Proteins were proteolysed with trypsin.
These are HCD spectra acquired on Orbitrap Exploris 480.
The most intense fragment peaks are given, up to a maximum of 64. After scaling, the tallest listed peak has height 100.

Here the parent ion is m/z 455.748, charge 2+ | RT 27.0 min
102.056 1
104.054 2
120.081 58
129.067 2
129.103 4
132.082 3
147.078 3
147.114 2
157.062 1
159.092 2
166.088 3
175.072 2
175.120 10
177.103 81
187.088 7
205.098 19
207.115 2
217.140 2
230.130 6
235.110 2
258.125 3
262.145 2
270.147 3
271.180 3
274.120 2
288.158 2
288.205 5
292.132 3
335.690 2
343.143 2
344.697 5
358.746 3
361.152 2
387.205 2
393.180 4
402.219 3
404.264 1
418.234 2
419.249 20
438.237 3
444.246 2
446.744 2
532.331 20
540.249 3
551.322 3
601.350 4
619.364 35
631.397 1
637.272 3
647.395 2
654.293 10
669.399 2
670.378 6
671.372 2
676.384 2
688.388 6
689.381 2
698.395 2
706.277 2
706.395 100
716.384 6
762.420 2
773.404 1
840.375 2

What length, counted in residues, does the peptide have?
Residues: 8.

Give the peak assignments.
175.120 = y1 +R | 288.205 = y2 +I | 419.249 = y3 +M | 532.331 = y4 +L | 619.364 = y5 +S | 706.395 = y6 +S | 205.098 = b2 +GF | 292.132 = b3 +S | 271.180 = y2-NH3 | 402.219 = y3-NH3 | 601.350 = y5-H2O | 688.388 = y6-H2O | 344.697 = y6-H2O^2+ | 418.234 = y7-H2O^2+ | 187.088 = b2-H2O | 274.120 = b3-H2O | 361.152 = b4-H2O | 177.103 = a2 | 446.744 = precursor-H2O^2+ | 147.078 = internal SS-CO | 157.062 = internal SS-H2O | 175.072 = internal SS | 207.115 = internal FS-CO | 235.110 = internal FS | 270.147 = internal SSL-H2O | 288.158 = internal SSL | 104.054 = immonium M | 120.081 = immonium F

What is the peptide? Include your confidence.
* GFSSLMIR (prob. 99%)
Another precursor seems to contribute: AWNFMDK/2 at m/z 456.21, with 147.114 = y1 | 258.125 = b2 | 393.180 = y3 | 540.249 = y4 | 654.293 = y5 | 840.375 = y6